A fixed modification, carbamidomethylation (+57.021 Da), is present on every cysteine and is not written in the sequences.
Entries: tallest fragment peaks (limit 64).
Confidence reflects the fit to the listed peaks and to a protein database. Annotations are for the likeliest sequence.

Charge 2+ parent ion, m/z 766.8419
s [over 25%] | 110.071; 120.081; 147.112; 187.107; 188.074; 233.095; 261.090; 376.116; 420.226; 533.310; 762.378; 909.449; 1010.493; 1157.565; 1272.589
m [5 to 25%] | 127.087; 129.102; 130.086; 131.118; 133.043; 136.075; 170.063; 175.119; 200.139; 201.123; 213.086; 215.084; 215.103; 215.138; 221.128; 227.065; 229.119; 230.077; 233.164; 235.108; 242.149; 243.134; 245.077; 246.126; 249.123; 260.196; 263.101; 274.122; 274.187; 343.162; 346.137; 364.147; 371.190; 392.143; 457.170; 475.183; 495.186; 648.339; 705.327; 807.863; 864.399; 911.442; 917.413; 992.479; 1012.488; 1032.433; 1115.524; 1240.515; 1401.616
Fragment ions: y1+ 147.112, y2+ 260.196, y3+ 420.226, y4+ 533.310, y5+ 648.339, y6+ 762.378, y7+ 909.449, y8+ 1010.493, y9+ 1157.565, y10+ 1272.589, b2+ 261.090, b3+ 376.116, y1-H2O+ 129.102, y1-NH3+ 130.086, y8-H2O+ 992.479, a2+ 233.095, int(DL-CO) 201.123, int(FT-CO) 221.128, int(ED-H2O) 227.065, int(DL) 229.119, int(ND) 230.077, int(DF-CO) 235.108, int(ED) 245.077, int(LC-CO) 246.126, int(FT) 249.123, int(DF) 263.101, int(LC) 274.122, int(NDL) 343.162, int(DFT-H2O) 346.137, int(DFT) 364.147, int(EDF) 392.143, F immonium 120.081, C(cam) immonium 133.043
Matches:
1. MEDFTFNDLCIK (prob. 99%)
Chemical formula: C67H101N15O22S2
Calculated mass: 1531.6687 Da
Intensity explained: 68%
Species: Homo sapiens
Precursor neutral mass: 1531.669 Da

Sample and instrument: The sample was obtained from Homo sapiens. The sample: strain: LoVo. Digestion: trypsin. MS2 fragmentation method: HCD.